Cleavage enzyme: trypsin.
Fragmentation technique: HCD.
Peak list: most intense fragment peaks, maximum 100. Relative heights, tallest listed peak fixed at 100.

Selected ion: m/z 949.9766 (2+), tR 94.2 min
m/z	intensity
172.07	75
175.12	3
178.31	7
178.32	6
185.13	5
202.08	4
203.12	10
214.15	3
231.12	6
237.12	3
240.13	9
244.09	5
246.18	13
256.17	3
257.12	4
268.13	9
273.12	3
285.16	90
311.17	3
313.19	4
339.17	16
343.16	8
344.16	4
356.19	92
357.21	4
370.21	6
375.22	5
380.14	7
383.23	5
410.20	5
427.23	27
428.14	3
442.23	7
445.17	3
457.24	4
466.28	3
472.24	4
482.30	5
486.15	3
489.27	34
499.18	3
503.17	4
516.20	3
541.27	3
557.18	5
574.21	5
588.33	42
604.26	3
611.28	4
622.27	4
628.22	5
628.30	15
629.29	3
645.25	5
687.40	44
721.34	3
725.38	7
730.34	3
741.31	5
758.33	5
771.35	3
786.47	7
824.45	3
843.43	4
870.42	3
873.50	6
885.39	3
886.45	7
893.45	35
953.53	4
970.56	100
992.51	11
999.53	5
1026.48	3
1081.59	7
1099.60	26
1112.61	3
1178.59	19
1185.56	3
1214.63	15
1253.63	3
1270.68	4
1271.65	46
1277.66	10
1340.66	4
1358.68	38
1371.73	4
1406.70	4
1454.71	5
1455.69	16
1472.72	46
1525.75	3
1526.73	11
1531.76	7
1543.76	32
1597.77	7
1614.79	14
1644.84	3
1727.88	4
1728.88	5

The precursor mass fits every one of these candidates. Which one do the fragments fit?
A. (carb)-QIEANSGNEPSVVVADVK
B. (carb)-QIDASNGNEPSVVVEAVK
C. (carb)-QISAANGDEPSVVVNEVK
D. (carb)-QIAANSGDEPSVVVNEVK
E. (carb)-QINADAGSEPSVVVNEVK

(carb)-QIAANSGDEPSVVVNEVK, candidate D. For the b and y ions, the match counts are 5 for A, 5 for B, 16 for C, 22 for D and 13 for E.

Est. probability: 90%
Peak identities:
b1 172.07
int. IA 185.13
int. NS 202.08
int. NE 244.09
y2 246.18
int. IAA 256.17
int. AAN 257.12
b2-NH3 268.13
int. ANS 273.12
b2 285.16
int. VVN 313.19
b3-NH3 339.17
int. VNE 343.16
int. AANS 344.16
b3 356.19
y3-H2O 357.21
int. IAAN 370.21
y3 375.22
int. PSVV 383.23
b4-NH3 410.20
b4 427.23
int. VVNE 442.23
y4-NH3 472.24
int. PSVVV 482.30
y4 489.27
b5 541.27
y5 588.33
b6-NH3 611.28
b6 628.30
y6 687.40
y7 786.47
y8 873.50
y9-NH3 953.53
y9 970.56
y10-H2O 1081.59
y10 1099.60
y11 1214.63
y12-H2O 1253.63
y12 1271.65
y13-H2O 1340.66
y13 1358.68
y14-H2O 1454.71
y14-NH3 1455.69
y14 1472.72
y15-H2O 1525.75
y15-NH3 1526.73
y15 1543.76
y16-NH3 1597.77
y16 1614.79
y17 1727.88
y17 M+1 1728.88